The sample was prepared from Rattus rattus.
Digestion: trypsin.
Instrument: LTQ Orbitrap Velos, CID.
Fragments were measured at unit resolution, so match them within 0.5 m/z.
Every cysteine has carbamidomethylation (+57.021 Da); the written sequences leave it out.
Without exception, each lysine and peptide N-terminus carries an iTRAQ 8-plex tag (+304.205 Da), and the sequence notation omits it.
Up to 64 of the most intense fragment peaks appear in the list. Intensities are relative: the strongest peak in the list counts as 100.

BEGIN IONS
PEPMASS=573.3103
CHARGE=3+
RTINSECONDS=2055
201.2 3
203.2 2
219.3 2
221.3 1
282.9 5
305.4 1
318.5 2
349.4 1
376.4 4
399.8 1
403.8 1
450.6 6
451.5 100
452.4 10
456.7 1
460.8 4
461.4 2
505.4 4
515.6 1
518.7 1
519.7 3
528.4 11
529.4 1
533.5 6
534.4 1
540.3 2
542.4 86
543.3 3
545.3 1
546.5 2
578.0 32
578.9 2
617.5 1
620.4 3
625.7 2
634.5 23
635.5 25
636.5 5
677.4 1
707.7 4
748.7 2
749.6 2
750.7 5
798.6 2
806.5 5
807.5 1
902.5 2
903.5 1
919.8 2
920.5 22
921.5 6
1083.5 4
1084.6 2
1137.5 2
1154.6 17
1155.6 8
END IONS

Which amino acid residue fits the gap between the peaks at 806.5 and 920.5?
A gap of 114.0 fits asparagine (N), residue mass 114.0.

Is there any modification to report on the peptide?
None.

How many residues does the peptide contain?
Number of residues: 10.

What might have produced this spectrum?
AEDGENYAIK - very strong, 99%

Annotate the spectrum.
451.5 = y1, 282.9 = y2²⁺, 635.5 = y3, 376.4 = b1, 505.4 = b2, 620.4 = b3, 806.5 = b5, 920.5 = b6, 460.8 = b6²⁺, 1083.5 = b7, 542.4 = b7²⁺, 1154.6 = b8, 578.0 = b8²⁺, 634.5 = b9²⁺, 546.5 = y2-H2O, 533.5 = b7-H2O²⁺, 1137.5 = b8-NH3, 452.4 = y1 M+1, 636.5 = y3 M+1, 807.5 = b5 M+1, 921.5 = b6 M+1, 1084.6 = b7 M+1, 1155.6 = b8 M+1

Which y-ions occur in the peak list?
y1, y2 and y3.

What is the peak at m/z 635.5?
For m/z 635.5, the assignment is y3: the last 3 residues (AIK), charge 1+.

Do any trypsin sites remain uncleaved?
The peptide contains none.